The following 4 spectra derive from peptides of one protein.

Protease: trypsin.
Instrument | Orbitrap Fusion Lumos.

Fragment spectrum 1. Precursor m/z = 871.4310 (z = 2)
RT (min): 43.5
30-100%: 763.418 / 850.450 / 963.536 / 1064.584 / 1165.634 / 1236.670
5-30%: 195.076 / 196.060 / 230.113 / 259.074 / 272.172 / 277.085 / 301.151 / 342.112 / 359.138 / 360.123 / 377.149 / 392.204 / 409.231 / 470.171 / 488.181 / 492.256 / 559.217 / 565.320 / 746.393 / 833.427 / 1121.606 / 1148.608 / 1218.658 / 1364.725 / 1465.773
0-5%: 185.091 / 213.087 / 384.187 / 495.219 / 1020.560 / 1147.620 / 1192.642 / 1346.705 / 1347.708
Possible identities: {"EM(+15.99)TQATTISPTGVHPR": "99%"}
Annotation: 272.172 is y2, 409.231 is y3, 565.320 is y5, 763.418 is y7, 850.450 is y8, 963.536 is y9, 1064.584 is y10, 1165.634 is y11, 1236.670 is y12, 1364.725 is y13, 1465.773 is y14, 277.085 is b2, 392.204 is y3-NH3, 746.393 is y7-NH3, 833.427 is y8-NH3, 1147.620 is y11-H2O, 1148.608 is y11-NH3, 1218.658 is y12-H2O, 1346.705 is y13-H2O, 1347.708 is y13-NH3, 213.087 is b2-CH4SO, 259.074 is b2-H2O, 360.123 is b3-H2O, 488.181 is b4-H2O, 559.217 is b5-H2O, 185.091 is internal-SP, 230.113 is internal-TQ, 301.151 is internal-TQA, 359.138 is internal-M(+15.99)TQ-H2O, 377.149 is internal-M(+15.99)TQ, 492.256 is internal-PTGVH

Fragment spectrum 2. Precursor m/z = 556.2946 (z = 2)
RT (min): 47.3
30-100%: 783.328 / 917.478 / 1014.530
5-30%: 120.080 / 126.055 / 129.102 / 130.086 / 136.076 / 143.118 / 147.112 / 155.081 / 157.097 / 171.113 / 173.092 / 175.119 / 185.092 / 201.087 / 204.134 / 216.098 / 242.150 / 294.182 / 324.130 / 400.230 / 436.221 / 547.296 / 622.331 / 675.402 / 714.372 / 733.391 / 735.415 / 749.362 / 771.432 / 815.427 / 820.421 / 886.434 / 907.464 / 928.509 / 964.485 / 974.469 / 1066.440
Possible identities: {"PPPSPTVTMGK": "99%"}
Annotation: 147.112 is y1, 204.134 is y2, 436.221 is y4, 733.391 is y7, 820.421 is y8, 917.478 is y9, 1014.530 is y10, 129.102 is y1-H2O, 130.086 is y1-NH3

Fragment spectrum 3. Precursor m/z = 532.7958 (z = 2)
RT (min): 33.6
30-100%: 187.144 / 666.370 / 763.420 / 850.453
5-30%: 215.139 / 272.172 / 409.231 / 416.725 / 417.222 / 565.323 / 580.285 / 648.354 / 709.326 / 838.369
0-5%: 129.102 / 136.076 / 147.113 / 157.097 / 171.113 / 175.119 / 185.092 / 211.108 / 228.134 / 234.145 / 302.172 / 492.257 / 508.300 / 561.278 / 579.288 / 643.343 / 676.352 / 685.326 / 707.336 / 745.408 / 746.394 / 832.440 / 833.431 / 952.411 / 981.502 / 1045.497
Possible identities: {"TISPTGVHPR": "99%"}
Annotation: 175.119 is y1, 272.172 is y2, 409.231 is y3, 508.300 is y4, 565.323 is y5, 666.370 is y6, 763.420 is y7, 850.453 is y8, 215.139 is b2, 302.172 is b3, 648.354 is y6-H2O, 745.408 is y7-H2O, 746.394 is y7-NH3, 832.440 is y8-H2O, 833.431 is y8-NH3, 416.725 is y8-H2O²⁺, 187.144 is a2, 129.102 is internal-GV-CO, 157.097 is internal-GV, 185.092 is internal-SP, 492.257 is internal-PTGVH

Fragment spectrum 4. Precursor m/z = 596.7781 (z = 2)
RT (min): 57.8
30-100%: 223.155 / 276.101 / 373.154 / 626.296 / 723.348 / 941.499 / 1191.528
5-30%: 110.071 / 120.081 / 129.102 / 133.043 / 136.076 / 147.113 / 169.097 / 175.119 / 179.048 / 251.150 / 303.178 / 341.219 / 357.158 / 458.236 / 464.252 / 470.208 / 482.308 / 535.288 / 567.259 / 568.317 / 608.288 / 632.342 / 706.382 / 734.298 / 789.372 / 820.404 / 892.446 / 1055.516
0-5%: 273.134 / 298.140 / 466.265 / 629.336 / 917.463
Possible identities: {"APTPVC(+57.02)PPPPC(+57.02)": "99%"}
Annotation: 179.048 is y1, 276.101 is y2, 373.154 is y3, 470.208 is y4, 567.259 is y5, 169.097 is b2, 466.265 is b5, 626.296 is b6, 723.348 is b7, 820.404 is b8, 917.463 is b9, 608.288 is b6-H2O, 357.158 is internal-PVC(+57.02), 133.043 is C(cam) immonium

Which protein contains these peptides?
MICOS complex subunit MIC13 (g.11060, A0A1B6GB62, Cuerna arida).

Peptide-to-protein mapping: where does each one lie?
EMTQATTISPTGVHPR (45-60), TISPTGVHPR (51-60), APTPVCPPPPC (69-79), PPPSPTVTMGK (82-92).

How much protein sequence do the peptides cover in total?
22% of the protein: 38 of 171 residues.